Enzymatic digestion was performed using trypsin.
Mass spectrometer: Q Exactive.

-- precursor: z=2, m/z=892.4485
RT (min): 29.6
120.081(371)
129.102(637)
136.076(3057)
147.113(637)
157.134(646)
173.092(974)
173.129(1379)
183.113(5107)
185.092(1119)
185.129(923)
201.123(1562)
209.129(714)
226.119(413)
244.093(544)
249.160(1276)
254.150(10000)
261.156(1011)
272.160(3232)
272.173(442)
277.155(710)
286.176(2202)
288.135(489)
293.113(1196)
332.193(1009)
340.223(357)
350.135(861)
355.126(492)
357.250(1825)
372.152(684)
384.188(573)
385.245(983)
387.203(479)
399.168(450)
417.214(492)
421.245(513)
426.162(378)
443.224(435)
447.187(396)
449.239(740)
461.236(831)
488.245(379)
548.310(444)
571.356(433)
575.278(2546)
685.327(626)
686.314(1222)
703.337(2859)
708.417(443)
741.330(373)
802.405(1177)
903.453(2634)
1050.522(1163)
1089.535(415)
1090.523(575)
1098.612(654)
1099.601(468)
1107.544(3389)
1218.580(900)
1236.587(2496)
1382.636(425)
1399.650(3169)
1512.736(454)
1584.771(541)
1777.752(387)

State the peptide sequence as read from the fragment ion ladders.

The neutral mass is 1782.882 Da for the 2+ precursor at m/z 892.4485.

We read the y series from the C-terminus, starting from water plus a proton (19.018):
y1 147.113: +128.095 = K
y2 261.156: +114.043 = N
y3 332.193: +71.037 = A
y4 461.236: +129.043 = E
y5 575.278: +114.042 = N
y6 703.337: +128.059 = Q
y7 802.405: +99.068 = V
y8 903.453: +101.048 = T
y9 1050.522: +147.069 = F
y10 1107.544: +57.022 = G
y11 1236.587: +129.043 = E
y12 1399.650: +163.063 = Y
y13 1512.736: +113.086 = L/I
Step from the final y ion to the whole peptide (MH+): 271.15 = a gap (residues unknown)

The b series goes from the N-terminus, and its starting value is a proton (1.007):
b2 201.123: +200.116 = a mass that would fit L/I + S, or T + V
b3 272.160: +71.037 = A
b4 385.245: +113.085 = L/I
b5 548.310: +163.065 = Y

Putting the steps together: [200.116]ALYEGFTVQNEANK. This is not a full sequence. Leu and Ile weigh the same, so both are written L.

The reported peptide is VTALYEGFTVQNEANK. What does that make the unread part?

200.116: VT, 200.116 by calculation
Whole peptide: calculated 1782.879 Da, measured 1782.882.

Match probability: 99%
Peak assignments: 120.081 = imm F | 129.102 = y1-H2O+ | 136.076 = imm Y | 147.113 = y1+ | 157.134 = internal AL-CO | 173.092 = internal TA | 173.129 = a2+ | 183.113 = b2-H2O+ | 185.129 = internal AL | 201.123 = b2+ | 244.093 = internal NE | 249.160 = internal LY-CO | 254.150 = b3-H2O+ | 261.156 = y2+ | 272.160 = b3+ | 277.155 = internal LY | 286.176 = internal TAL | 293.113 = internal YE | 332.193 = y3+ | 350.135 = internal YEG | 357.250 = a4+ | 372.152 = internal QNE | 385.245 = b4+ | 443.224 = y4-H2O+ | 449.239 = internal TALY | 461.236 = y4+ | 548.310 = b5+ | 575.278 = y5+ | 685.327 = y6-H2O+ | 686.314 = y6-NH3+ | 703.337 = y6+ | 802.405 = y7+ | 903.453 = y8+ | 1050.522 = y9+ | 1089.535 = y10-H2O+ | 1090.523 = y10-NH3+ | 1107.544 = y10+ | 1218.580 = y11-H2O+ | 1236.587 = y11+ | 1399.650 = y12+ | 1512.736 = y13+